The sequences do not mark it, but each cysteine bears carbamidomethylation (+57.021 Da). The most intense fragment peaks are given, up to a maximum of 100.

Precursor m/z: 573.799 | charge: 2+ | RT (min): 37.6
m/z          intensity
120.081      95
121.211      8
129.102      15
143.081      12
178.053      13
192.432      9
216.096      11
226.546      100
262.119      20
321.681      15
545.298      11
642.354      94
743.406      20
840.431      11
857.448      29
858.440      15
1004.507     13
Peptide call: AAFNTPEAVAR
Est. probability: 99%
Explained intensity: 67%
Cleavages seen: 5 of 10
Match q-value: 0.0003
From protein: Sugar ABC transporter substrate-binding protein (CBS1_02555, A0ABX5QQX7)
Position in protein: 203-213
Organism: Fervidobacterium changbaicum
Observed mass: 1145.583 Da
Residues whose order the peaks leave open: E7-R11
Assignments: F immonium 120.081 | b2 143.081 | internal NT 216.096 | internal FN 262.119 | y6 2+ 321.681 | y5 545.298 | y6 642.354 | y7 743.406 | y8-NH3 840.431 | y8 857.448 | y9 1004.507

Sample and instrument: Sample organism: Fervidobacterium changbaicum. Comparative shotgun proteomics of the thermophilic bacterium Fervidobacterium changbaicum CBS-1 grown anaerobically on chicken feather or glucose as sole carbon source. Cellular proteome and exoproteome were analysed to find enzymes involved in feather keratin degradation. Experimental condition: strain: CBS-1; genome: CP026721. Peptides were generated by digestion with trypsin. Spectra from Orbitrap Exploris 480.